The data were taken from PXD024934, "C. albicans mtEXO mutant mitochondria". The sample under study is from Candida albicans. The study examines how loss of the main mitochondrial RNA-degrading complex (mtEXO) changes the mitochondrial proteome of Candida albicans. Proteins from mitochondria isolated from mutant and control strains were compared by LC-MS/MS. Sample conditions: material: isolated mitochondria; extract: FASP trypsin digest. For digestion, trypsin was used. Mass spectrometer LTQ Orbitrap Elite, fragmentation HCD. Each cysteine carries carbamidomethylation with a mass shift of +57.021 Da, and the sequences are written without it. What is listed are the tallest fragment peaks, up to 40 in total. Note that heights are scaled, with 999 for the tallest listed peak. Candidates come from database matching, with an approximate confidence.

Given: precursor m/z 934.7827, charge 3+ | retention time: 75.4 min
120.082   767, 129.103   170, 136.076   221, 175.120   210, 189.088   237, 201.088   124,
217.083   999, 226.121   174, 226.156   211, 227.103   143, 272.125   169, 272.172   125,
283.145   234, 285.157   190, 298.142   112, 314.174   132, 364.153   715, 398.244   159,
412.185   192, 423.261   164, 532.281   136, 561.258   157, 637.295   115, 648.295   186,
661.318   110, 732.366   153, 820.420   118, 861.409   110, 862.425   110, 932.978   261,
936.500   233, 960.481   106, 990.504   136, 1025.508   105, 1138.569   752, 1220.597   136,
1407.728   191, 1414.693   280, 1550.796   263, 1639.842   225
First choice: SEFYPEANPQPKPEVEVNVSPSSDR 99%
Mods: none; Formula: C122H184N32O44; Theoretical neutral mass: 2801.3144 Da; Precursor mass error: +4.2 ppm; Bonds covered: 11 of 24; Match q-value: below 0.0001; Protein match: Aconitate hydratase, mitochondrial (ACO2, A0A1D8PT27); Location: 546-570; Neutral mass: 2801.326 Da; Order not fixed by the main ion series: S1-E2, P5-E6, A7-N8, P9-Q10, P11-K12, P13-E16, N18-V19, S20-D24
Fragment ions: 120.08 is immonium F; 136.08 is immonium Y; 175.12 is y(1); 189.09 is a(2); 201.09 is internal-EA; 217.08 is b(2); 226.12 is internal-PQ; 226.16 is internal-PK; 227.10 is internal-PE; 272.13 is internal-SPS; 298.14 is internal-PEA; 364.15 is b(3); 412.19 is internal-PEAN; 637.30 is internal-PEANPQ; 648.30 is y(6); 820.42 is y(15) 2+; 861.41 is y(8); 932.98 is y(17) 2+; 960.48 is y(9); 1025.51 is y(19) 2+; 1138.57 is y(21) 2+; 1414.69 is y(13); 1639.84 is y(15)